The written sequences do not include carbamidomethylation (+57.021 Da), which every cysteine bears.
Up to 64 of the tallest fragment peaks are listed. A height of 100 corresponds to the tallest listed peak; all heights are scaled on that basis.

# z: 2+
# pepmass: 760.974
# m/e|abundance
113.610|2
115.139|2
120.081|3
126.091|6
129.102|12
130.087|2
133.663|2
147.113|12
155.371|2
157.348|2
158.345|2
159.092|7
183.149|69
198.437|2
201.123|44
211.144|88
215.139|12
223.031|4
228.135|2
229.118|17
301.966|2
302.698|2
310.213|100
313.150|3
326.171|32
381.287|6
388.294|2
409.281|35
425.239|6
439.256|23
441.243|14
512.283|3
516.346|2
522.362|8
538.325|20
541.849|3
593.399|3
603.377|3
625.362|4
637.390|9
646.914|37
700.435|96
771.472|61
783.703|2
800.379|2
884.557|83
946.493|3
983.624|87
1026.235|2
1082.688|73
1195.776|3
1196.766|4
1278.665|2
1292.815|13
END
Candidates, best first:
- DIPIVVLAPSQKLK (confidence 0.99)
Chemical formula: C71H125N17O19; Calculated mass: 1519.9338 Da; Intensity explained: 92%; Source protein: DNA-directed RNA polymerase subunit Rpo3 (rpoD, A0A060HFP5); Position in protein: 129-142; Protein's organism: Nitrososphaera viennensis; Precursor neutral mass: 1519.933 Da; Order taken from the database: D1-I2, K12-L13
Fragment matches: 129.102 = y1-H2O | 130.087 = y1-NH3 | 147.113 = y1 | 183.149 = internal-IP-CO | 201.123 = a2 | 211.144 = internal-IP | 229.118 = b2 | 310.213 = internal-PIV | 313.150 = internal-PSQ | 326.171 = b3 | 388.294 = y3 | 409.281 = internal-PIVV | 439.256 = b4 | 441.243 = internal-PSQK | 516.346 = y4 | 522.362 = internal-PIVVL | 538.325 = b5 | 541.849 = y10++ | 593.399 = internal-PIVVLA | 603.377 = y5 | 637.390 = b6 | 646.914 = y12++ | 700.435 = y6 | 771.472 = y7 | 884.557 = y8 | 983.624 = y9 | 1082.688 = y10 | 1195.776 = y11 | 1292.815 = y12

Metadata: The sample was taken from Nitrososphaera viennensis EN76. Conditions of this sample: strain: EN76; material: cells; treatment: copper limitation (TETA chelator); time: 13 days; extract: TRIzol protein extract. Digested with trypsin. These spectra were measured on Q Exactive Plus. Multiply charged fragments may be listed at their singly charged m/z, since the data were charge-deconvoluted.